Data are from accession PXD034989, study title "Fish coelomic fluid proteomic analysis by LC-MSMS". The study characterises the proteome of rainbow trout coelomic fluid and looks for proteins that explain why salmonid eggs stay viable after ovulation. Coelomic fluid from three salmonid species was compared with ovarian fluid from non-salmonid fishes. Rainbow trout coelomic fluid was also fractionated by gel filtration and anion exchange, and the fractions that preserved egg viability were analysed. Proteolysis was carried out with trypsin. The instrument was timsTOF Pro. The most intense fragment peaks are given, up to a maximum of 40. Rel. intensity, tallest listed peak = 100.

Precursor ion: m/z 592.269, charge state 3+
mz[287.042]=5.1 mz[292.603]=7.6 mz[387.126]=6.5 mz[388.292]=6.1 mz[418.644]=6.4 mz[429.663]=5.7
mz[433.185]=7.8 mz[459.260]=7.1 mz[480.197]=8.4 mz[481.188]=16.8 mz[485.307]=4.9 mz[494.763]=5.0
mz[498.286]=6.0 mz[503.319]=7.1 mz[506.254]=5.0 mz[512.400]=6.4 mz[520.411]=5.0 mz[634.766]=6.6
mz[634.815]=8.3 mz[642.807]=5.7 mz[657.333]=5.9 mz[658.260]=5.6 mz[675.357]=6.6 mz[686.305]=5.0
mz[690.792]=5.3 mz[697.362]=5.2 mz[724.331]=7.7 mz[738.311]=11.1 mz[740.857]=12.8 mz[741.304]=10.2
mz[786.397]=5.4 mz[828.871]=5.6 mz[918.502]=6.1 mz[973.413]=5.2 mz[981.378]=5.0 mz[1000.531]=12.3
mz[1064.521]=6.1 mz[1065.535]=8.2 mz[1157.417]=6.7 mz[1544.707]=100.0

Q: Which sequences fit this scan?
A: {"TEPDHMM[Oxidation]LEGDDKLK": "90%", "TEPDHM[Oxidation]MLEGDDKLK": "10%"}
Same sequence; the site is what is uncertain.

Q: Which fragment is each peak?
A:
y3 388.292
b7^2 429.663
int PDHM 481.188
y4-18 485.307
y4 503.319
y12^2 724.331
int PDHMM[Oxidation]L 741.304
y7-18 786.397
y14-17^2 828.871
y9-64 1000.531
y9 1064.521
y13 1544.707

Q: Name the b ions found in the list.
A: b7.

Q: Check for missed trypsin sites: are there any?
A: The chain stayed uncut after K13, which makes 1.

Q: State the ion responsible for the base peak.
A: Assignment for m/z 1544.707: y13, i.e. the last 13 residues (PDHMMLEGDDKLK), charge 1+.